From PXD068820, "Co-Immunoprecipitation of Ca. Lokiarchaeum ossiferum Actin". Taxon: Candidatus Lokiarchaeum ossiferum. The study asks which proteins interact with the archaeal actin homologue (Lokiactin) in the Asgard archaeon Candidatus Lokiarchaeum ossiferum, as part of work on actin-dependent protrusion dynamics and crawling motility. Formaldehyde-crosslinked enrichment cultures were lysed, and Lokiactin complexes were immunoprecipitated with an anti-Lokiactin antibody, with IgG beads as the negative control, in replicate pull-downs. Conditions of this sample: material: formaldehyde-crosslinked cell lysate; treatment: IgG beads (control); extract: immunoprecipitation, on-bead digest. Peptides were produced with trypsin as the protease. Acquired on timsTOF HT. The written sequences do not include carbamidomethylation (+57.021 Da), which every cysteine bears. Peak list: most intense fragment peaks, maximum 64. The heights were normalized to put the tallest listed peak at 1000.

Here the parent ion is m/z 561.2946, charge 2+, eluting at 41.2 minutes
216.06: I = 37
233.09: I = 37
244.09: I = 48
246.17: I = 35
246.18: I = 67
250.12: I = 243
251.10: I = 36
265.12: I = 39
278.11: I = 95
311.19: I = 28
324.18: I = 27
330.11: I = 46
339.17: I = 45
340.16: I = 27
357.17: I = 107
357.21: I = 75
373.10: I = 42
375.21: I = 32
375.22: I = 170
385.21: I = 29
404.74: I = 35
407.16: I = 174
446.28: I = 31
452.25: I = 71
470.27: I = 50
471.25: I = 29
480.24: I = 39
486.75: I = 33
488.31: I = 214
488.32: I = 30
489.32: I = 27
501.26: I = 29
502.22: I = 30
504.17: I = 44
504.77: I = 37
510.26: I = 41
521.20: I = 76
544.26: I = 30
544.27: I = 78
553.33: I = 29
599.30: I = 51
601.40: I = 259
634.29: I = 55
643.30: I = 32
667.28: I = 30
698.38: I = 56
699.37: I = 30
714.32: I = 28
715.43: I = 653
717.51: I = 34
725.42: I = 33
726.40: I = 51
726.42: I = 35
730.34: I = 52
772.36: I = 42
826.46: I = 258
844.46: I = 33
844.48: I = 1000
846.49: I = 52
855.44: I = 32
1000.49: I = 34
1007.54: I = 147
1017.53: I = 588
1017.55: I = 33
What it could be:
#1 NYENLLEVK: 99%
Theoretical neutral mass: 1120.5764 Da; Precursor mass error: -1.6 ppm; Intensity explained: 62%; Backbone bonds with an ion: 7 of 8; Protein match: Vitamin B12 import ATP-binding protein BtuD (NEF87_000726, A0ABY6HLQ3); Organism: Candidatus Lokiarchaeum; Order taken from the database: V8-K9
Explained peaks: {"y2": 246.18, "y3": 375.22, "y4": 488.31, "y5": 601.40, "y6": 715.43, "y7": 844.48, "y8": 1007.54, "b2": 278.11, "b3": 407.16, "b4": 521.20, "b5": 634.29, "y3-18": 357.21, "y7-18": 826.46, "b4-17": 504.17, "b6-17": 730.34, "a2": 250.12, "internal-ENL-18": 339.17, "internal-ENL": 357.17}